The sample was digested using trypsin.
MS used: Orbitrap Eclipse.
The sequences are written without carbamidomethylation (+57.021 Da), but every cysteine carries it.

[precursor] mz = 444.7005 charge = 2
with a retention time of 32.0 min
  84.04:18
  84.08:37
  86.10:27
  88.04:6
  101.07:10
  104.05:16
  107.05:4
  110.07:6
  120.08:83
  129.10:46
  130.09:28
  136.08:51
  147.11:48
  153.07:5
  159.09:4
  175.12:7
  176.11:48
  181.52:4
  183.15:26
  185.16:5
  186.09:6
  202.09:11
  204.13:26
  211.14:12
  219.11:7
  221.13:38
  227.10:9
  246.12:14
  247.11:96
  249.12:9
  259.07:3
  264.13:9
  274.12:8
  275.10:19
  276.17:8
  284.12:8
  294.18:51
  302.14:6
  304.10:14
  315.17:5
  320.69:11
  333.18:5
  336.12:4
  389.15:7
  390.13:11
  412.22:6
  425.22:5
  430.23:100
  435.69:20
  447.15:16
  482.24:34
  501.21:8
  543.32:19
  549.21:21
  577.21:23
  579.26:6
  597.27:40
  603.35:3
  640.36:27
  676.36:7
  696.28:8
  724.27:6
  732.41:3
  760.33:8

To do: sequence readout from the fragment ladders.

Taking the precursor at m/z 444.7005 with its charge of 2+, we get a neutral mass of 887.386 Da.

Start at 19.018 (water plus a proton) and follow the y series from the C-terminus:
y1 147.11: +128.09 = K
y2 294.18: +147.07 = F
y3 425.22: +131.04 = M
y4 482.24: +57.02 = G
y5 597.27: +115.03 = D
y6 760.33: +163.06 = Y
Intact peptide (MH+) less the final y ion: 128.06 = Q

Matched to QYDGMFK, 887.385 Da calc.

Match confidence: near certain
Labelled peaks: 147.11 y1 +K, 294.18 y2 +F, 425.22 y3 +M, 482.24 y4 +G, 597.27 y5 +D, 760.33 y6 +Y, 129.10 y1-H2O, 130.09 y1-NH3, 276.17 y2-H2O, 579.26 y5-H2O, 274.12 b2-H2O, 275.10 b2-NH3, 389.15 b3-H2O, 390.13 b3-NH3, 447.15 b4-NH3, 577.21 b5-H2O, 724.27 b6-H2O, 101.07 a1, 264.13 a2, 435.69 parent-H2O 2+, 304.10 int(DGM), 336.12 int(YDG), 84.04 immonium Q-NH3, 84.08 immonium K-NH3, 88.04 immonium D, 104.05 immonium M, 120.08 immonium F, 136.08 immonium Y